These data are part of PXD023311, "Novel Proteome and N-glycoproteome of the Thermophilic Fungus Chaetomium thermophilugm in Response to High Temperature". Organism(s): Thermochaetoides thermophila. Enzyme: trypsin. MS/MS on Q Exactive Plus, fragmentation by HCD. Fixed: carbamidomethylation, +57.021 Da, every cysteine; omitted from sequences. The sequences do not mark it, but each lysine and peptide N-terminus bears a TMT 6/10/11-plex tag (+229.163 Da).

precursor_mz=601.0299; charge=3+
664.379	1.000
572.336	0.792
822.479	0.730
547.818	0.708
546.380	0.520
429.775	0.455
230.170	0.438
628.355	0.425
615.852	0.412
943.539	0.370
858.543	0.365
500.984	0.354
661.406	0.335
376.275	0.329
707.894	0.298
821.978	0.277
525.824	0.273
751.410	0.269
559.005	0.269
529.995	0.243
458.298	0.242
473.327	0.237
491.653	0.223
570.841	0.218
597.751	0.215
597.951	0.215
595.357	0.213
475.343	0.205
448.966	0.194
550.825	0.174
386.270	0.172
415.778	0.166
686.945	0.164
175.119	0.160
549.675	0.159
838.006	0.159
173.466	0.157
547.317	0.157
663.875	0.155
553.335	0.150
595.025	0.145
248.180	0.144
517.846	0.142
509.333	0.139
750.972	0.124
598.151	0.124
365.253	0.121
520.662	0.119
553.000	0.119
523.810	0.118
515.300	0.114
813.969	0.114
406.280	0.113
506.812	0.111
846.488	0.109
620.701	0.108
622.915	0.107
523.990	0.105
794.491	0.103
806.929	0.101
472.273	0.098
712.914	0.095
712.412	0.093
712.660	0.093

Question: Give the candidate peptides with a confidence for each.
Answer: KAAEPGQN(+0.98)AVK
Est. probability: 0.99
Alternatives: none in contention

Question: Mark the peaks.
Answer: 230.170 [whole tag], 365.253 [b3++], 376.275 [y1], 429.775 [b4++], 472.273 [y7++], 475.343 [y2], 506.812 [b6++], 546.380 [y3], 570.841 [b7++], 595.025 [precursor-H2O+++], 595.357 [precursor-NH3+++], 628.355 [b8++], 661.406 [y4], 663.875 [b9++], 846.488 [y6], 858.543 [b4], 943.539 [y7]

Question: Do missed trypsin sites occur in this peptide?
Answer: The sequence shows 1: after K1.